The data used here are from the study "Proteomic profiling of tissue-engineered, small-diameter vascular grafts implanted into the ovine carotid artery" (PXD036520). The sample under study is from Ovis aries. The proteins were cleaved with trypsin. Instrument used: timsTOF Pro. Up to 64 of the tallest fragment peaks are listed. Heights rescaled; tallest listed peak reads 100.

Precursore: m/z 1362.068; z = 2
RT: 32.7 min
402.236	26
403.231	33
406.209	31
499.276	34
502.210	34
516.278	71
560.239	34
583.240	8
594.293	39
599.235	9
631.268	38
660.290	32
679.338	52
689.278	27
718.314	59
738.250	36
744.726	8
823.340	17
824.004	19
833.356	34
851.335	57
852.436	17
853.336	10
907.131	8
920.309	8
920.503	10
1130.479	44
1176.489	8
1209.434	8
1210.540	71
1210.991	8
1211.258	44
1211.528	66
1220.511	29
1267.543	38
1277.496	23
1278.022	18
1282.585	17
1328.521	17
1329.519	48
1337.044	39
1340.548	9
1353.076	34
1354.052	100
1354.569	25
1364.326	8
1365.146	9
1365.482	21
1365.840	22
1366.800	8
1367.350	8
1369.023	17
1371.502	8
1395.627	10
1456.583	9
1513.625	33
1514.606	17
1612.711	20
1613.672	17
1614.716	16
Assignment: GIDSEDAYPYVGQDENC[Carbamidomethyl]MYNPTGK - 90%
Molecular formula: C115H167N29O44S2; Calculated mass: 2722.1163 Da; Matched intensity: 29%; Cleavages seen: 8 of 23; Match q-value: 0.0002; Stretches of unproven order: G1-E5, D6-Y8, P9-V11, D14-M18, P21-K24
Peak identities:
402.236	26 = y4
403.231	33 = unassigned
406.209	31 = unassigned
499.276	34 = unassigned
502.210	34 = b5
516.278	71 = y5
560.239	34 = unassigned
583.240	8 = unassigned
594.293	39 = unassigned
599.235	9 = b6-18
631.268	38 = unassigned
660.290	32 = unassigned
679.338	52 = y6
689.278	27 = unassigned
718.314	59 = unassigned
738.250	36 = unassigned
744.726	8 = unassigned
823.340	17 = unassigned
824.004	19 = unassigned
833.356	34 = unassigned
851.335	57 = b8
852.436	17 = unassigned
853.336	10 = unassigned
907.131	8 = unassigned
920.309	8 = unassigned
920.503	10 = unassigned
1130.479	44 = unassigned
1176.489	8 = unassigned
1209.434	8 = unassigned
1210.540	71 = b11
1210.991	8 = y21-17^2
1211.258	44 = unassigned
1211.528	66 = unassigned
1220.511	29 = unassigned
1267.543	38 = b12
1277.496	23 = unassigned
1278.022	18 = unassigned
1282.585	17 = unassigned
1328.521	17 = y11
1329.519	48 = unassigned
1337.044	39 = unassigned
1340.548	9 = unassigned
1353.076	34 = p-18^2
1354.052	100 = unassigned
1354.569	25 = unassigned
1364.326	8 = unassigned
1365.146	9 = unassigned
1365.482	21 = unassigned
1365.840	22 = unassigned
1366.800	8 = unassigned
1367.350	8 = unassigned
1369.023	17 = unassigned
1371.502	8 = unassigned
1395.627	10 = b13
1456.583	9 = y12
1513.625	33 = y13
1514.606	17 = unassigned
1612.711	20 = unassigned
1613.672	17 = unassigned
1614.716	16 = unassigned